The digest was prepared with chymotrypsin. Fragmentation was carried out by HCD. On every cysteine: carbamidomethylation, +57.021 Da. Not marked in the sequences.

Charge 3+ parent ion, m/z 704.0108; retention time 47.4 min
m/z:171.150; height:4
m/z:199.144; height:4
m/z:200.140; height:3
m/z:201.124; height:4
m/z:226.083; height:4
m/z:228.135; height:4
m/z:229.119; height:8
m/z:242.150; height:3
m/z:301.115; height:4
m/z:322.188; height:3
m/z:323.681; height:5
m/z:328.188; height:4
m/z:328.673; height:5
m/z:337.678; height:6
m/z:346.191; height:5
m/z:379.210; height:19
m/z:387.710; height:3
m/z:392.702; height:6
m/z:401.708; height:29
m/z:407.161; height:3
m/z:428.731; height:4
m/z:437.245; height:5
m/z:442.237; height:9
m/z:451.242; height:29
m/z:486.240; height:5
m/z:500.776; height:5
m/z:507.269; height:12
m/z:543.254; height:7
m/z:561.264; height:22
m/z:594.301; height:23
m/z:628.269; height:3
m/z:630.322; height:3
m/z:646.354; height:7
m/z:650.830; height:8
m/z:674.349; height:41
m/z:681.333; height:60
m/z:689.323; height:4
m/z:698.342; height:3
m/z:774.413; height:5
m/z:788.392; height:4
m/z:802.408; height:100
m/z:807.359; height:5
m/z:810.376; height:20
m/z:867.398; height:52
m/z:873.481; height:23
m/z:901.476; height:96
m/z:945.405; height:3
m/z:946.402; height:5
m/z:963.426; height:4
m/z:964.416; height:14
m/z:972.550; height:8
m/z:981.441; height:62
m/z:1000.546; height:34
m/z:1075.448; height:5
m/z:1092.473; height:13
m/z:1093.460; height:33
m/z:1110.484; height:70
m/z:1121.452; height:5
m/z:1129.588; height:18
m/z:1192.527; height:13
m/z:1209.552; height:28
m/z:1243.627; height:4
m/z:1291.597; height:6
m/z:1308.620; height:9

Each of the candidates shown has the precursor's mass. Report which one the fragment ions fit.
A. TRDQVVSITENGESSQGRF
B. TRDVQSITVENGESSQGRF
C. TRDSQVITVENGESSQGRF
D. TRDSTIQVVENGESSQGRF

D, namely TRDSTIQVVENGESSQGRF. b and y ions matched: 14 for A, 17 for B, 17 for C and 23 for D.

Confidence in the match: 0.99
Peak identities: 171.150 = VV-CO internal; 199.144 = VV internal; 200.140 = QV-CO internal; 201.124 = VE-CO internal; 228.135 = QV internal; 229.119 = VE internal; 242.150 = IQ internal; 301.115 = ENG internal; 322.188 = y2; 328.188 = VVE internal; 328.673 = b6-H2O++; 337.678 = b6++; 379.210 = y3; 392.702 = b7-H2O++; 401.708 = b7++; 442.237 = b8-H2O++; 451.242 = b8++; 500.776 = b9++; 507.269 = y4; 543.254 = b5-H2O; 561.264 = b5; 594.301 = y5; 646.354 = a6; 650.830 = b12++; 674.349 = b6; 681.333 = y6; 698.342 = prec-NH3+++; 774.413 = a7; 802.408 = b7; 810.376 = y7; 867.398 = y8; 873.481 = a8; 901.476 = b8; 963.426 = y9-H2O; 964.416 = y9-NH3; 972.550 = a9; 981.441 = y9; 1000.546 = b9; 1092.473 = y10-H2O; 1093.460 = y10-NH3; 1110.484 = y10; 1129.588 = b10; 1192.527 = y11-NH3; 1209.552 = y11; 1243.627 = b11; 1291.597 = y12-NH3; 1308.620 = y12